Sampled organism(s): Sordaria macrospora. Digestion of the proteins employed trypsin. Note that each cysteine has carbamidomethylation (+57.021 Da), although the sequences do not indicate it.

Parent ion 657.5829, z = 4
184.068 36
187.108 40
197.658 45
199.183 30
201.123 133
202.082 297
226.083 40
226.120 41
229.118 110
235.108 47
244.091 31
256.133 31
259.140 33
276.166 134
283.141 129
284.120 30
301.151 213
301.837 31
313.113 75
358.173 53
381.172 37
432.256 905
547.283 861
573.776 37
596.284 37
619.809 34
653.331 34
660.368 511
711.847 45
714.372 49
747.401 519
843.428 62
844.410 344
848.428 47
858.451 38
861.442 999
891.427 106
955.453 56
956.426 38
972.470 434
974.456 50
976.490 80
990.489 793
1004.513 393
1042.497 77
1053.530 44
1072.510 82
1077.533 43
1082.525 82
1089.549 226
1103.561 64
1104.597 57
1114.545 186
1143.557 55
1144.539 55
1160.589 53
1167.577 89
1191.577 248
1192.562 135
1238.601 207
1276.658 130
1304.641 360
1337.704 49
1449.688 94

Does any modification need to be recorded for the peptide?
No, there is none to report.

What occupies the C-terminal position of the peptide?
It is arginine (R).

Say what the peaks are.
861.442 y8, 432.256 y4, 547.283 y5, 990.489 y9, 747.401 y7, 660.368 y6, 972.470 y9-H2O, 844.410 y8-NH3, 202.082 b2, 1191.577 b13, 1089.549 y10, 301.151 b3, 276.166 y2, 201.123 int. VT, 283.141 b3-H2O, 229.118 int. VE, 1167.577 b24-H2O++, 976.490 b10, 843.428 y8-H2O, 1143.557 y11-NH3, 1160.589 y11, 358.173 b4, 235.108 int. YA, 1077.533 b11, 226.083 int. EN-H2O, 187.108 int. SV, 653.331 parent-NH3++++, 259.140 y2-NH3, 244.091 int. EN

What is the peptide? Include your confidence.
NSVGVGEHPVTGGIYAVENSIDGVTR (very strong)

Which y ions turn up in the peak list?
y2, y4, y5, y6, y7, y8, y9, y10 and y11.

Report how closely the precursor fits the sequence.
Compared with the calculated m/z (657.5820), the error amounts to +1.4 ppm.

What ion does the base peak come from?
The ion y8 gives the peak at m/z 861.442; it corresponds to the last 8 residues (NSIDGVTR), charge 1+.

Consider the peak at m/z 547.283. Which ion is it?
You are looking at y5 at m/z 547.283, which corresponds to the last 5 residues (DGVTR), charge 1+.